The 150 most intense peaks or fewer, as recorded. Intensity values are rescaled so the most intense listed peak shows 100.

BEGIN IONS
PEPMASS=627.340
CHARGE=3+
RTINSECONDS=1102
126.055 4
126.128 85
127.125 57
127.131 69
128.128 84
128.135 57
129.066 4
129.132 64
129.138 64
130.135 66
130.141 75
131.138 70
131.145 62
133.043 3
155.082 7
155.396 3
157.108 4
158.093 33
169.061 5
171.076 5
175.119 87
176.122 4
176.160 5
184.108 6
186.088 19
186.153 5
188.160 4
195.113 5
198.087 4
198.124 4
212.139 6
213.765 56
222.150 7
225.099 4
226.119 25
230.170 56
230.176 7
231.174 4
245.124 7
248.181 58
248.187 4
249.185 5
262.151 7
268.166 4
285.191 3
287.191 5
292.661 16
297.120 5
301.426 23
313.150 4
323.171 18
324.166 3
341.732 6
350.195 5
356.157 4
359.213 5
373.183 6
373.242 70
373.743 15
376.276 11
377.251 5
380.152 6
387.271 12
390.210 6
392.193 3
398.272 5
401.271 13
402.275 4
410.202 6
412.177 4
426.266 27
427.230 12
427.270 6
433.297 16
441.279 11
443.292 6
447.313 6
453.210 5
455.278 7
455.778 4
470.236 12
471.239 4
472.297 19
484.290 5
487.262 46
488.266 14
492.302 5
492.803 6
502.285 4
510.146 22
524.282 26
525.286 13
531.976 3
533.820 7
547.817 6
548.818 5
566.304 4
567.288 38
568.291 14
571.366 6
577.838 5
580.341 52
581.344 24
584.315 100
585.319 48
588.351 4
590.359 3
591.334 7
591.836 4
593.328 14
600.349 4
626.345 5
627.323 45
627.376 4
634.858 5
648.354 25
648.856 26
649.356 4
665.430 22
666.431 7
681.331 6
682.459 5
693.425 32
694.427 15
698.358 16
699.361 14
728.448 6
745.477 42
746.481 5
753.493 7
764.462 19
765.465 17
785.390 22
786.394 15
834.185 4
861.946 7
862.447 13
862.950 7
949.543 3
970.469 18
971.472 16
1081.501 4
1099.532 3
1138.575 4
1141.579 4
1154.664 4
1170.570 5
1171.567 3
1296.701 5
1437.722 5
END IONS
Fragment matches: 175.12 -> y1 +R, 262.15 -> y2 +S, 584.32 -> y5 +QPP, 292.66 -> y5(2+), 155.08 -> b2 +GP, 226.12 -> b3 +A, 323.17 -> b4 +P, 470.24 -> b5 +F, 567.29 -> b6 +P, 157.11 -> y1-H2O, 158.09 -> y1-NH3, 245.12 -> y2-NH3, 566.30 -> y5-H2O, 648.35 -> y9-H2O(2+), 198.12 -> a3, 410.20 -> internal-QPPS, 230.17 -> whole tag, 126.13 -> reporter ion, 127.13 -> reporter ion, 127.13 -> reporter ion, 128.13 -> reporter ion, 128.14 -> reporter ion, 129.13 -> reporter ion, 129.14 -> reporter ion, 130.14 -> reporter ion, 130.14 -> reporter ion, 131.14 -> reporter ion, 131.15 -> reporter ion, 176.12 -> y1 13C, 231.17 -> whole tag 13C, 471.24 -> b5 13C, 568.29 -> b6 13C, 585.32 -> y5 13C, 648.86 -> y9-H2O(2+) 13C, 649.36 -> y9-H2O(2+) 13C2
Ranking:
* GPAPFPEK[TMT6plex]NEQPPSR - 80%
* GPAPFPEK[TMT6plex]ENQPPSR - 5%

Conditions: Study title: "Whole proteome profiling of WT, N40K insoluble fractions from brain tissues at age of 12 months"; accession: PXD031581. The sample analysed here came from Mus musculus. Sample details: run type: fraction series; material: hippocampus; time: 12 months of age; extract: RIPA-insoluble fraction (8 M urea, 2% SDS); tmt mix: wild type and N40K transgenic; fraction: 30. Enzyme used for proteolysis: trypsin. How were the spectra acquired? On Q Exactive HF, using HCD.